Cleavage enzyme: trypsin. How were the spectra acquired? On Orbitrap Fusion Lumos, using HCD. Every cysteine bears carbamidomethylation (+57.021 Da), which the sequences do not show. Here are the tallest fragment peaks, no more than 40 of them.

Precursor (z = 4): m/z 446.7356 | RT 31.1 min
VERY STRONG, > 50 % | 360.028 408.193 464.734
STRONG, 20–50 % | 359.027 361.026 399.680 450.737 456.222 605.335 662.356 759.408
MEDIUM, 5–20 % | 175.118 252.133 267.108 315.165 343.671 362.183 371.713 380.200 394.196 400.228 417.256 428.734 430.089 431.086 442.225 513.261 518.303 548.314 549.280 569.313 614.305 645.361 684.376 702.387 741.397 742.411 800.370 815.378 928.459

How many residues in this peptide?
15 amino acid residues.

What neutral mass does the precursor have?
Neutral mass: 1782.913 Da; formula: (m/z − 1.00728) × 4.

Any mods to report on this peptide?
Yes; a diglycine remnant of ubiquitin on K14.

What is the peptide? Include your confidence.
  KGEPHHELPPGSTK(gg)R - high

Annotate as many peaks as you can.
y1 +R at 175.12 | y2 +K(gg) at 417.26 | y3 +T at 518.30 | y4 +S at 605.34 | y5 +G at 662.36 | y6 +P at 759.41 | y7^2 +P at 428.73 | b3 +KGE at 315.17 | b5 +PH at 549.28 | b6^2 +H at 343.67 | b7 +E at 815.38 | b7^2 at 408.19 | b8 +L at 928.46 | b8^2 at 464.73 | b9^2 +P at 513.26 | y2-NH3 at 400.23 | y6-H2O at 741.40 | b7-NH3^2 at 399.68 | b8-NH3^2 at 456.22 | int(PPG) at 252.13 | int(HE) at 267.11 | int(PHHEL) at 614.31

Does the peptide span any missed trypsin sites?
The chain stayed uncut after K1, which makes 1.

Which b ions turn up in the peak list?
b3, b5, b6, b7, b8 and b9.

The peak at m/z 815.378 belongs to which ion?
m/z: 815.378 | Ion: b7 | Description: the first 7 residues (KGEPHHE), charge 1+